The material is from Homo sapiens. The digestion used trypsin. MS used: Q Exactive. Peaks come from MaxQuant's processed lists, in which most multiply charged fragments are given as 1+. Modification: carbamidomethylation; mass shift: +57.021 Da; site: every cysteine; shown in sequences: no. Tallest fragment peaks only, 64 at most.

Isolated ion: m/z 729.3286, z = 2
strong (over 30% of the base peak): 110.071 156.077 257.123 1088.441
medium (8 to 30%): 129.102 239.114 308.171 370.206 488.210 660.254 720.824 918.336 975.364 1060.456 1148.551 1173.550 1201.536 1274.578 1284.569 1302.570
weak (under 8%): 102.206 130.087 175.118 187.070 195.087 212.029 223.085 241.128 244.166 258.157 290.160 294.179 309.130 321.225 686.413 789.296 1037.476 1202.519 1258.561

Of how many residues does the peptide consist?
Residues: 13.

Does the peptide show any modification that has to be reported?
No.

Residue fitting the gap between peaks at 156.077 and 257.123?
Peak-to-peak difference 101.046; matches threonine (T), residue mass 101.048.

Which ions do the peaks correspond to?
[(156.077, "y(1)+ +H"), (257.123, "y(2)+ +T"), (370.206, "y(3)+ +L"), (258.157, "b(2)+ +TR"), (488.210, "b(4)+ +DD"), (660.254, "b(6)+ +GD"), (789.296, "b(7)+ +E"), (918.336, "b(8)+ +E"), (975.364, "b(9)+ +G"), (1088.441, "b(10)+ +L"), (1201.536, "b(11)+ +L"), (1302.570, "b(12)+ +T"), (239.114, "y(2)-H2O+"), (241.128, "b(2)-NH3+"), (1284.569, "b(12)-H2O+"), (1274.578, "a(12)+"), (720.824, "precursor-NH3++"), (187.070, "EG internal"), (110.071, "imm. H")]

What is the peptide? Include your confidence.
- TRDDGDEEGLLTH | 0.99

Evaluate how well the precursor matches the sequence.
The theoretical value, m/z 729.3288, yields a relative error of -0.3 ppm.

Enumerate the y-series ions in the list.
y1, y2 and y3.

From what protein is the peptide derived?
RNA-binding protein Raly (RALY, Q9UKM9), residues 275 to 287.

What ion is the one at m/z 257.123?
Peak m/z 257.123 -> y(2)+: the last 2 residues (TH), charge 1+.